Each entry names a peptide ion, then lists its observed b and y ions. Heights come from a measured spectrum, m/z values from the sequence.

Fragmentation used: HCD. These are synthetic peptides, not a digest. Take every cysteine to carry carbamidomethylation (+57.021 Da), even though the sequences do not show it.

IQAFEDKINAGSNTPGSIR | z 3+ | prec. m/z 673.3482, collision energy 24
175.119	2	y(1)
242.150	43	b(2)
265.158	5	y(5)^2
288.203	1	y(2)
313.187	14	b(3)
315.682	1	y(6)^2
372.704	1	y(7)^2
375.235	1	y(3)
416.220	1	y(8)^2
416.714	1	b(7)^2
432.257	3	y(4)
444.730	1	y(9)^2
460.255	2	b(4)
480.249	1	y(10)^2
529.309	29	y(5)
530.277	1	b(9)^2
537.270	1	y(11)^2
565.796	2	b(10)^2
589.298	1	b(5)
593.812	1	y(12)^2
594.306	1	b(11)^2
630.357	4	y(6)
637.822	1	b(12)^2
657.860	3	y(13)^2
694.844	1	b(13)^2
715.373	6	y(14)^2
744.400	6	y(7)
745.368	6	b(14)^2
779.895	9	y(15)^2
831.432	4	y(8)
832.420	3	b(7)
853.429	24	y(16)^2
865.921	1	b(17)^2
888.453	9	y(9)
888.947	100	y(17)^2
952.977	5	y(18)^2
959.490	3	y(10)
1059.547	1	b(9)
1073.533	5	y(11)
1130.584	1	b(10)
1186.617	2	y(12)
1187.605	2	b(11)
1274.638	1	b(12)
1314.712	1	y(13)
1388.680	1	b(13)
1489.728	1	b(14)

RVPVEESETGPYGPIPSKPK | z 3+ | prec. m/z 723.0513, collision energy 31
147.113	7	y(1)
244.166	31	y(2)
256.177	15	b(2)
278.676	6	y(5)^2
355.695	2	b(6)^2
372.261	6	y(3)
399.211	4	b(7)^2
412.255	5	y(8)^2
452.298	14	b(4)
459.293	5	y(4)
463.733	2	b(8)^2
514.256	6	b(9)^2
542.313	31	y(10)^2
556.345	100	y(5)
570.824	18	y(11)^2
581.341	22	b(5)
591.293	7	b(11)^2
621.348	7	y(12)^2
669.429	3	y(6)
672.825	2	b(12)^2
701.336	5	b(13)^2
710.383	28	b(6)
729.385	3	y(14)^2
749.862	3	b(14)^2
766.482	45	y(7)
797.415	15	b(7)
806.404	3	b(15)^2
823.504	51	y(8)
858.428	2	y(16)^2
898.447	10	b(17)^2
926.458	37	b(8)
986.567	17	y(9)
1027.505	21	b(9)
1083.620	23	y(10)
1084.527	67	b(10)
1140.641	18	y(11)
1241.689	6	y(12)
1344.643	11	b(12)
1401.664	18	b(13)
1611.801	5	b(15)

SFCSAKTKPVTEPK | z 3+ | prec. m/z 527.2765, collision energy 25
147.113	4	y(1)
187.108	8	y(3)^2
235.108	18	b(2)
244.166	31	y(2)
335.692	26	y(6)^2
395.138	5	b(3)
455.726	9	b(8)^2
504.253	2	b(9)^2
593.346	24	y(11)^2
668.832	27	b(12)^2
670.377	26	y(6)
673.361	100	y(12)^2
717.358	4	b(13)^2
746.895	3	y(13)^2
782.350	5	b(7)
910.445	9	b(8)

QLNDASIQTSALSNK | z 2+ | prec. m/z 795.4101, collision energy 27
147.113	7	y(1)
242.150	37	b(2)
261.156	30	y(2)
348.188	46	y(3)
356.193	7	b(3)
461.272	24	y(4)
471.220	10	b(4)
532.309	13	y(5)
542.257	10	b(5)
560.304	17	y(11)^2
619.341	28	y(6)
629.289	6	b(6)
720.389	46	y(7)
731.381	5	y(14)^2
742.373	3	b(7)
848.447	81	y(8)
870.432	4	b(8)
961.531	49	y(9)
1048.563	100	y(10)
1119.600	36	y(11)
1129.548	2	b(11)
1234.627	29	y(12)
1242.632	2	b(12)
1348.670	72	y(13)

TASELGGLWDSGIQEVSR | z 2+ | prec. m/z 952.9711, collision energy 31
173.092	14	b(2)
262.151	16	y(2)
389.167	15	b(4)
618.321	12	y(5)
788.426	29	y(7)
875.458	55	y(8)
990.485	48	y(9)
1176.564	100	y(10)
1289.648	22	y(11)
1346.670	30	y(12)
1403.691	92	y(13)
1516.775	16	y(14)

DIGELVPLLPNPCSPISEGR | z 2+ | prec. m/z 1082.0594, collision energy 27
229.118	2	b(2)
232.140	2	y(2)
286.140	1	b(3)
361.183	2	y(3)
415.182	18	b(4)
448.215	3	y(4)
528.266	30	b(5)
607.285	9	y(11)^2
627.335	43	b(6)
658.352	4	y(6)
663.827	2	y(12)^2
745.384	2	y(7)
768.896	29	y(14)^2
818.430	7	y(15)^2
837.472	6	b(8)
950.556	11	b(9)
1002.467	13	y(9)
1213.563	86	y(11)
1326.647	10	y(12)
1439.731	2	y(13)
1536.784	100	y(14)
1635.852	5	y(15)

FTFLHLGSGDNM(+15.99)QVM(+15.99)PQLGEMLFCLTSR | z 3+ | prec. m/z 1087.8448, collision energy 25
175.119	5	y(1)
249.123	3	b(2)
262.151	9	y(2)
363.199	17	y(3)
476.283	10	y(4)
636.313	25	y(5)
646.335	6	b(5)
663.831	3	y(11)^2
668.803	6	b(12)^2
727.860	3	y(12)^2
732.832	29	b(13)^2
759.419	9	b(6)
776.387	100	y(13)^2
782.367	33	b(14)^2
783.382	48	y(6)
816.440	4	b(7)
849.904	35	y(14)^2
855.884	50	b(15)^2
896.466	19	y(7)
903.472	3	b(8)
968.440	14	b(17)^2
1024.982	25	b(18)^2
1027.506	19	y(8)
1075.521	5	b(10)
1118.014	6	b(20)^2
1151.520	3	y(19)^2
1156.549	12	y(9)
1183.534	6	b(21)^2
1189.564	8	b(11)
1213.570	72	y(10)
1240.076	4	b(22)^2
1308.600	2	y(23)^2
1313.611	4	b(23)^2
1326.654	30	y(11)
1336.599	7	b(12)
1454.713	4	y(12)
1464.658	9	b(13)
1551.766	70	y(13)
1563.726	18	b(14)
1698.801	14	y(14)
1710.761	28	b(15)

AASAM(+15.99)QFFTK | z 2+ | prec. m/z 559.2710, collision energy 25
143.081	50	b(2)
147.113	18	y(1)
230.114	19	b(3)
248.160	28	y(2)
301.151	5	b(4)
395.229	23	y(3)
409.199	25	y(6)^2
444.718	19	y(7)^2
448.186	4	b(5)
488.234	100	y(8)^2
523.752	25	y(9)^2
542.297	18	y(4)
576.245	3	b(6)
670.356	25	y(5)
723.313	4	b(7)
817.391	47	y(6)
870.381	3	b(8)
888.428	29	y(7)
971.429	3	b(9)
975.460	67	y(8)
1046.498	3	y(9)

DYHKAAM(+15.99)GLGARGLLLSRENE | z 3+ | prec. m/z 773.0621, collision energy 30
148.060	7	y(1)
416.156	55	b(3)
544.251	24	b(4)
615.289	15	b(5)
644.317	3	b(12)^2
657.860	4	y(12)^2
686.326	4	b(6)
742.913	14	y(14)^2
747.363	4	y(6)
816.430	10	y(15)^2
842.454	6	b(16)^2
851.949	30	y(16)^2
860.447	8	y(7)
887.467	100	y(17)^2
951.515	60	y(18)^2
1020.044	5	y(19)^2
1030.553	5	y(9)

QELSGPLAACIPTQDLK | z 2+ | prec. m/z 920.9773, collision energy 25
147.113	18	y(1)
258.108	11	b(2)
371.193	23	b(3)
515.246	9	b(5)
663.858	7	y(12)^2
692.369	11	y(13)^2
701.383	85	y(6)
725.383	6	b(7)
792.427	23	y(15)^2
796.420	10	b(8)
814.467	10	y(7)
867.457	7	b(9)
974.498	32	y(8)
1027.488	100	b(10)
1045.535	65	y(9)
1116.572	31	y(10)
1140.572	42	b(11)
1326.709	26	y(12)
1383.730	20	y(13)
1470.762	11	y(14)

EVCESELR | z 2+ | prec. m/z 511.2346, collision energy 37
175.119	32	y(1)
229.118	5	b(2)
252.642	1	y(4)^2
288.203	62	y(2)
389.149	1	b(3)
397.179	5	y(6)^2
417.246	13	y(3)
504.278	87	y(4)
633.320	64	y(5)
793.351	100	y(6)
892.419	3	y(7)

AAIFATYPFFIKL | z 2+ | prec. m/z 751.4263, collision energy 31
132.102	11	y(1)
143.081	22	b(2)
256.166	100	b(3)
260.197	93	y(2)
373.281	18	y(3)
403.234	39	b(4)
474.271	7	b(5)
520.349	22	y(4)
764.471	90	y(6)
927.534	46	y(7)
1028.582	54	y(8)
1099.619	68	y(9)
1246.687	66	y(10)

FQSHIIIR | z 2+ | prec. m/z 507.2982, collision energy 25
175.119	16	y(1)
276.134	54	b(2)
288.203	8	y(2)
326.219	11	y(5)^2
363.166	9	b(3)
363.700	1	b(6)^2
369.735	43	y(6)^2
401.287	23	y(3)
433.764	21	y(7)^2
500.225	9	b(4)
514.371	25	y(4)
613.309	10	b(5)
651.430	23	y(5)
726.393	6	b(6)
738.462	100	y(6)
839.477	4	b(7)
866.521	4	y(7)

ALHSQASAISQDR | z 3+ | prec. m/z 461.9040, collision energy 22
175.119	3	y(1)
185.128	2	b(2)
253.122	8	y(4)^2
269.143	1	b(5)^2
290.146	4	y(2)
304.661	2	b(6)^2
309.664	16	y(5)^2
322.187	2	b(3)
345.182	2	y(6)^2
348.177	8	b(7)^2
383.696	12	b(8)^2
388.698	1	y(7)^2
409.219	1	b(4)
418.204	14	y(3)
440.238	1	b(9)^2
483.754	3	b(10)^2
505.237	100	y(4)
537.278	4	b(5)
600.292	2	y(11)^2
608.315	9	b(6)
618.321	35	y(5)
689.358	16	y(6)
695.347	10	b(7)
766.384	37	b(8)
776.390	4	y(7)
879.468	4	b(9)